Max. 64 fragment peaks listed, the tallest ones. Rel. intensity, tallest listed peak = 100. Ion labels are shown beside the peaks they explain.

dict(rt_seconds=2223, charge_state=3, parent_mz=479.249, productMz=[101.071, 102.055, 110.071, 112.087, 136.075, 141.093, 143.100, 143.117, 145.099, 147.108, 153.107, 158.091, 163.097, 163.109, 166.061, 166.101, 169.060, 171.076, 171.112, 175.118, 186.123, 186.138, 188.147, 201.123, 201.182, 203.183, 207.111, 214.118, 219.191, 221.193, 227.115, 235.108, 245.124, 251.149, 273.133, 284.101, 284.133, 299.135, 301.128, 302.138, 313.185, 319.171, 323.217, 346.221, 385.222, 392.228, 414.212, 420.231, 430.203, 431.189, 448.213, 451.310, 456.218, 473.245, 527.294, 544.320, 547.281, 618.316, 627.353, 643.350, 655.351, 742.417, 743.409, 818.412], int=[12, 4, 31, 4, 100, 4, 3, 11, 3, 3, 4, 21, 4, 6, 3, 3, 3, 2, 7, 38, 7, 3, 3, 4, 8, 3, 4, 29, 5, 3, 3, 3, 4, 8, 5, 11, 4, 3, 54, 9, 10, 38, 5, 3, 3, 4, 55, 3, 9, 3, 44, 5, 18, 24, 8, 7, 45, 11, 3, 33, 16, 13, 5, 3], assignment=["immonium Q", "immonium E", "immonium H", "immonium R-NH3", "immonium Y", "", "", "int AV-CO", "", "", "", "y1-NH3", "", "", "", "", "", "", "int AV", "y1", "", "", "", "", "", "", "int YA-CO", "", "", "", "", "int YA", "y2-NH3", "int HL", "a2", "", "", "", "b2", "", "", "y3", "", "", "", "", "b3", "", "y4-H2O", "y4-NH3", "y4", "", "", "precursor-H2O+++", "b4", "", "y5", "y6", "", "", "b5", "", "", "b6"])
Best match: YHLLQYAVEGSR
Match confidence: 0.99
Competing matches: -
Theoretical neutral mass: 1434.7256 Da | Explained intensity: 70% | Bonds covered: 9 of 11 | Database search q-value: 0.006 | Observed mass: 1434.725 Da

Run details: Sample species: Trichinella pseudospiralis. Sample details: material: excretory-secretory products of muscle larvae; time: muscle larva stage; isolates mixed: USA, Australia, Russia (2 channels each). Protein digestion was performed with trypsin. The instrument in this experiment was Q Exactive.